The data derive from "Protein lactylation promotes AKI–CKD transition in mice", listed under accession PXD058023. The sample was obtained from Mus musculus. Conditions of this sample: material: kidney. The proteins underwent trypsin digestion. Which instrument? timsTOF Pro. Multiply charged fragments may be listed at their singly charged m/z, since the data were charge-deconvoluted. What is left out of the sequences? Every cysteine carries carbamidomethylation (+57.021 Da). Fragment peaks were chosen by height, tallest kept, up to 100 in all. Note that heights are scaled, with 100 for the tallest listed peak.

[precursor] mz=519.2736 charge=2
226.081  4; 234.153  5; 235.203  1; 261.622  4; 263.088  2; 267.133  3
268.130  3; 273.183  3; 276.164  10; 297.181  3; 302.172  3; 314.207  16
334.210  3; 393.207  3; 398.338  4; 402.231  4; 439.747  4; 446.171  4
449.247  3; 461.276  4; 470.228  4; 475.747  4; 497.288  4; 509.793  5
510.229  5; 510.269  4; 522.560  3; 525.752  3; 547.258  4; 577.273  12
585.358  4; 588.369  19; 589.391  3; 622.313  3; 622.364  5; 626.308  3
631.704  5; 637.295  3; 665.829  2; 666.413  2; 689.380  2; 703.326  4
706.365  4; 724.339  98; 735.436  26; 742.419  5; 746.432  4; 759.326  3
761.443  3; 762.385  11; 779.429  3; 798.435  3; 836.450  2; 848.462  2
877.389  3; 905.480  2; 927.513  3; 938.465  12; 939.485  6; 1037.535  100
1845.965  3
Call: VK(hib)FWDTR
Estimated confidence: 0.90
Runners-up: none
PTMs: hydroxyisobutyrylation on K2
Formula: C49H72N12O13
Explained intensity: 56%
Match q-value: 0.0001
Protein match: EARP and GARP complex-interacting protein 1 (Eipr1, Q8K0G5)
Measured neutral mass: 1036.533 Da
Peaks accounted for: y(2) +TR 276.164; y(4) +WD 577.273; y(5) +F 724.339; y(6) +K(hib) 938.465; b(2) +VK(hib) 314.207; b(3) +F 461.276; b(5) +WD 762.385; b(2)-NH3 297.181; parent-H2O++ 510.269; parent 1037.535